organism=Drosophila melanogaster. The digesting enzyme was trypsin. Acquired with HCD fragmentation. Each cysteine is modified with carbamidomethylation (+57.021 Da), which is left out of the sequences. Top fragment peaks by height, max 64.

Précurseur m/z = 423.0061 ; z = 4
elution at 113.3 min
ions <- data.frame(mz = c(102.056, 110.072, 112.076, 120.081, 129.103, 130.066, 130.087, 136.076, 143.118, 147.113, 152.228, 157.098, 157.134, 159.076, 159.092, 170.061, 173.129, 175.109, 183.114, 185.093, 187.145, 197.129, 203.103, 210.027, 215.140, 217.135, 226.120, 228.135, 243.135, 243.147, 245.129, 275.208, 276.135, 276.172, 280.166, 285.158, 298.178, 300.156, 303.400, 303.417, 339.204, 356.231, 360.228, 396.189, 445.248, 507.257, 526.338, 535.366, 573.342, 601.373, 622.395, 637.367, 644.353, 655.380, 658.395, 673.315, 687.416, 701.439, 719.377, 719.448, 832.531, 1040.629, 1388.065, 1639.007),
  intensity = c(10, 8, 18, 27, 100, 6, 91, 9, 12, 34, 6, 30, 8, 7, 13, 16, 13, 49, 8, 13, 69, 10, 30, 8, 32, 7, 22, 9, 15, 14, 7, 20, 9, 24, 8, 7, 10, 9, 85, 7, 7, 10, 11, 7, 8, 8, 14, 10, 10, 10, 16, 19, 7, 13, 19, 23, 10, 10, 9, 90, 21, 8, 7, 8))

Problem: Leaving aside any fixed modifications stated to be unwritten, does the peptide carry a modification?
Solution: No reportable modification.

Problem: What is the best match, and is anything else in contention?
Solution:
1. TTIEGLNKLPSLFKK (99%)

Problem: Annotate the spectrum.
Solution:
102.056 → Imm-E
120.081 → Imm-F
129.103 → y(1)-H2O
130.087 → y(1)-NH3
147.113 → y(1)
175.109 → a(2)
185.093 → b(2)-H2O
203.103 → b(2)
275.208 → y(2)
285.158 → internal GLN
298.178 → b(3)-H2O
300.156 → internal IEG
356.231 → internal LNK
360.228 → y(6)^2
445.248 → internal PSLF
535.366 → y(4)
573.342 → internal PSLFK
622.395 → y(5)
687.416 → y(12)^2
701.439 → y(6)-H2O
719.448 → y(6)
832.531 → y(7)